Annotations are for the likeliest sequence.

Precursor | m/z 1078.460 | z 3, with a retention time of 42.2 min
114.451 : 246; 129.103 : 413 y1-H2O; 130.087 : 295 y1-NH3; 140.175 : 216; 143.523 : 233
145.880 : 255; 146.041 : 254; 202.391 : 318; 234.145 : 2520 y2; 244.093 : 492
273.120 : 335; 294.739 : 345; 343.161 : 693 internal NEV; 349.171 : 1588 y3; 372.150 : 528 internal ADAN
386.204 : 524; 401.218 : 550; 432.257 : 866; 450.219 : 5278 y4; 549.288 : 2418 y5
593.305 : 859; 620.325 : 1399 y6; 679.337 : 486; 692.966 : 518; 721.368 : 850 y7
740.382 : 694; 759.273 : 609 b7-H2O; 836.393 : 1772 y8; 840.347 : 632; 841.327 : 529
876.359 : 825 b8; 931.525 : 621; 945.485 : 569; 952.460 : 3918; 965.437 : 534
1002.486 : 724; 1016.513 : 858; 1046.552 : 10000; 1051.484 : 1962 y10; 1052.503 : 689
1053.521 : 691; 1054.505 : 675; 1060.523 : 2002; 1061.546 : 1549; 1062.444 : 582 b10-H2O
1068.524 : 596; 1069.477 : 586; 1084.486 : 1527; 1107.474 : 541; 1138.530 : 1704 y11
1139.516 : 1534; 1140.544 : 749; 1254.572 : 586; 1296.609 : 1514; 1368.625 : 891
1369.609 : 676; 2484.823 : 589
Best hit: TTSEDNEVFGEADANQNN[+0.9840]GTSSQDTAVTDSK (prob. 45%) / TTSEDNEVFGEADANQNNGTSSQDTAVTDSK with an M+1 precursor (prob. 20%) / TTSEDNEVFGEADAN[+0.9840]QNNGTSSQDTAVTDSK (prob. 10%) / TTSEDNEVFGEADANQN[+0.9840]NGTSSQDTAVTDSK (prob. 5%)
Source protein: Myelin basic protein (MBP, P02686)
Location: 38-68
Species: Homo sapiens
Observed mass: 3232.358 Da

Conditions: The biological source of the sample is Homo sapiens. Enzyme used for proteolysis: trypsin. The technique used to fragment the peptides was HCD.